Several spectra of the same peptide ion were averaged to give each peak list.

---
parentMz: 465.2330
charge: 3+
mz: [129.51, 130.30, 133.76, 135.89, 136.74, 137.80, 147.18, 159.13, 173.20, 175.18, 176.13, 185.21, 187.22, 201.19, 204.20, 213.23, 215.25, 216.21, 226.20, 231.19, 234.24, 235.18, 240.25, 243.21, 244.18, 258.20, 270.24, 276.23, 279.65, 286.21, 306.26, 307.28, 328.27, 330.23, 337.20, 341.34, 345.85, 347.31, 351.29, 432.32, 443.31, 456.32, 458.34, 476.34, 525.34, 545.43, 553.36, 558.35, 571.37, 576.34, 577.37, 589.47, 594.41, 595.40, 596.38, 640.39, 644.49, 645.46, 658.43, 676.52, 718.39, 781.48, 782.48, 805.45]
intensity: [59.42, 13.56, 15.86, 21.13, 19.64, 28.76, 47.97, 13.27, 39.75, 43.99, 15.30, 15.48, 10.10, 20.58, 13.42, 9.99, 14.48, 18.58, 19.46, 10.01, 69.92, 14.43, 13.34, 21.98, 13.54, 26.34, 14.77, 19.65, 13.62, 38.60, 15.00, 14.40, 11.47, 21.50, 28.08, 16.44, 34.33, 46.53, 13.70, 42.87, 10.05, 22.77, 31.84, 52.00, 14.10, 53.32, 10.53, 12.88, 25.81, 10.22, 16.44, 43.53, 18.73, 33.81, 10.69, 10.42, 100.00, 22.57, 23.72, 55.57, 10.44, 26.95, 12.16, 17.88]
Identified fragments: 147.18: y1, 234.24: y2, 347.31: y3, 476.34: y4, 589.47: y5, 676.52: y6, 226.20: b2, 341.34: b3, 456.32: b4, 571.37: b5, 286.21: b5²⁺, 718.39: b6, 805.45: b7, 216.21: y2-H2O, 553.36: b5-H2O
Possible peptides:
* PKDDDFSLELSK - firm, 99%
Mods: none

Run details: The sample was taken from Zea mays. Ions fragmented via HCD. Fragment m/z values are accurate only to about 0.5.